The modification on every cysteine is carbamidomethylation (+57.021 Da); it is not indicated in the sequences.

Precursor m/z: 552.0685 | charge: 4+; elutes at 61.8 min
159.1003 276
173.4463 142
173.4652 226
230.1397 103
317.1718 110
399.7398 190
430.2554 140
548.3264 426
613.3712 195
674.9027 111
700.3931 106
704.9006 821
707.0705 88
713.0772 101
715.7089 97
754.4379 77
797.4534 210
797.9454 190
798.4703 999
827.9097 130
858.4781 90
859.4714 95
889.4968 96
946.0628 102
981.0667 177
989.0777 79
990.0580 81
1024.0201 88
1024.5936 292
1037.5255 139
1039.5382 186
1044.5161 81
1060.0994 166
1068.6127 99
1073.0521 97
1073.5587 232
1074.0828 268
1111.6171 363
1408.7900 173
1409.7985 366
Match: AEVLPASLQPTTARAAPRLSR
Match probability: 90%
PTMs: none
Calculated mass: 2204.2389 Da
Error: +2.7 ppm
Matched intensity: 42%
Backbone bonds with an ion: 5 of 20
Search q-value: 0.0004
Organism: Mus musculus
Residues the ladder does not order: A1-L8, Q9-R14, P17-L19
Fragment ions:
159.1003 276 z1
173.4463 142 ?
173.4652 226 ?
230.1397 103 ?
317.1718 110 ?
399.7398 190 ?
430.2554 140 ?
548.3264 426 ?
613.3712 195 ?
674.9027 111 ?
700.3931 106 ?
704.9006 821 z13++
707.0705 88 ?
713.0772 101 ?
715.7089 97 ?
754.4379 77 z7
797.4534 210 ?
797.9454 190 c16++
798.4703 999 c8
827.9097 130 ?
858.4781 90 ?
859.4714 95 ?
889.4968 96 ?
946.0628 102 ?
981.0667 177 c19++
989.0777 79 ?
990.0580 81 ?
1024.0201 88 ?
1024.5936 292 c20++
1037.5255 139 ?
1039.5382 186 ?
1044.5161 81 ?
1060.0994 166 ?
1068.6127 99 ?
1073.0521 97 ?
1073.5587 232 ?
1074.0828 268 ?
1111.6171 363 ?
1408.7900 173 z13
1409.7985 366 z13+H

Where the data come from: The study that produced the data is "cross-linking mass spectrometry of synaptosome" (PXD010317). Sample from Mus musculus. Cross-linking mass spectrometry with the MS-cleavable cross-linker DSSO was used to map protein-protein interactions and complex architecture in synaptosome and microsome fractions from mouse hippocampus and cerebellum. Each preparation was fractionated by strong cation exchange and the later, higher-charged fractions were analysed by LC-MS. Experimental condition: run type: fraction series; strain: C57BL/6; material: cerebellum; extract: synaptosome fraction; treatment: DSSO cross-linking; fraction: SCX fraction 17. Digestion of the proteins employed trypsin. The peptide ions were fragmented by ETD; the mass spectrometer was LTQ Orbitrap Elite.